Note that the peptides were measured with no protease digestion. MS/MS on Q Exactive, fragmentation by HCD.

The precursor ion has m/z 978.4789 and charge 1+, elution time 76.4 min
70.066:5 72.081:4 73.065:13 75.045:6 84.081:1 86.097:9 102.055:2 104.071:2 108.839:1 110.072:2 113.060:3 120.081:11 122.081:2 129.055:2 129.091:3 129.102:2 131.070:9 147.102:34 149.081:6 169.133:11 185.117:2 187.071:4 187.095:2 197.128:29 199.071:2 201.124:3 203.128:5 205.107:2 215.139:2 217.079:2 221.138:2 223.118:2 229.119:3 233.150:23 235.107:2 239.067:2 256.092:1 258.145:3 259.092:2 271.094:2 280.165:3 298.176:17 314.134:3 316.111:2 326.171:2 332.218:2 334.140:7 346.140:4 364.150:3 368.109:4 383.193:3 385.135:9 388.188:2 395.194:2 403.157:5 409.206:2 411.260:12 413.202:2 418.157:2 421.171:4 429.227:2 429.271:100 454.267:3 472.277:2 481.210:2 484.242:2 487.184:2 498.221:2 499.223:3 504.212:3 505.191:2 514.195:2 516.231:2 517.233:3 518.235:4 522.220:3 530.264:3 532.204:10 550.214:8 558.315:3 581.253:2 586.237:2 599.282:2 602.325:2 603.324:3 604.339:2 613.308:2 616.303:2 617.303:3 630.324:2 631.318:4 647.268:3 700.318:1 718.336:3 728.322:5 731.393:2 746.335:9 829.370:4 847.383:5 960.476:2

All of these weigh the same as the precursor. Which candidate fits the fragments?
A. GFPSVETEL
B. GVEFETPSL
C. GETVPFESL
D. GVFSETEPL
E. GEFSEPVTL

Answer: E (GEFSEPVTL). Ion matches (b and y): 3 for A, 1 for B, 4 for C, 1 for D and 11 for E.

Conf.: very strong
Marked peaks:
| m/z | ion |
|---|---|
| 70.066 | imm. P |
| 72.081 | imm. V |
| 86.097 | imm. L/I |
| 102.055 | imm. E |
| 120.081 | imm. F |
| 169.133 | int. PV-CO |
| 187.071 | b2 |
| 197.128 | int. PV |
| 201.124 | int. VT |
| 215.139 | y2-H2O |
| 233.150 | y2 |
| 235.107 | int. FS |
| 280.165 | int. PVT-H2O |
| 298.176 | int. PVT |
| 314.134 | int. SEP |
| 326.171 | int. EPV |
| 332.218 | y3 |
| 334.140 | b3 |
| 346.140 | int. EFS-H2O |
| 364.150 | int. EFS |
| 403.157 | b4-H2O |
| 411.260 | y4-H2O |
| 413.202 | int. SEPV |
| 421.171 | b4 |
| 429.271 | y4 |
| 522.220 | a5 |
| 532.204 | b5-H2O |
| 550.214 | b5 |
| 558.315 | y5 |
| 647.268 | b6 |
| 718.336 | a7 |
| 728.322 | b7-H2O |
| 746.335 | b7 |
| 829.370 | b8-H2O |
| 847.383 | b8 |
| 960.476 | precursor-H2O |